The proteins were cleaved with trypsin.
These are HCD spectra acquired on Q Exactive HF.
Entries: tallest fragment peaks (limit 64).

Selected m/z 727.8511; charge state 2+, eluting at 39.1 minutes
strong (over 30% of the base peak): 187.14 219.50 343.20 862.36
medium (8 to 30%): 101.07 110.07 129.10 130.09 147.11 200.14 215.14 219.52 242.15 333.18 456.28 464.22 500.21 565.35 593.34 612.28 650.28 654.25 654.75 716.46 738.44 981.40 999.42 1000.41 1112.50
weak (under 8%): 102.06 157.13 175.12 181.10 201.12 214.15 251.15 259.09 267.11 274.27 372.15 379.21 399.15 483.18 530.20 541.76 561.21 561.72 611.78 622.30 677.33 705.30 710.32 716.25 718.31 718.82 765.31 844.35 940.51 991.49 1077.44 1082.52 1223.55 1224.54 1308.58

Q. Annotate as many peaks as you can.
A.
147.11	y1 +K
333.18	y3 +GE
464.22	y4 +M
650.28	y6 +GE
765.31	y7 +D
862.36	y8 +P
999.42	y9 +H
500.21	y9 2+
1112.50	y10 +L
677.33	y12 2+ +IQ
215.14	b2 +TI
343.20	b3 +Q
456.28	b4 +L
593.34	b5 +H
991.49	b9
1308.58	b12 +MGE
129.10	y1-H2O
130.09	y1-NH3
844.35	y8-H2O
611.78	y11-H2O 2+
612.28	y11-NH3 2+
187.14	a2
565.35	a5
214.15	int IQ-CO
242.15	int IQ
251.15	int LH
379.21	int QLH
399.15	int PDGE
101.07	Imm-Q
102.06	Imm-E
110.07	Imm-H

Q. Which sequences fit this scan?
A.
* TIQLHPDGEMGEK [secure]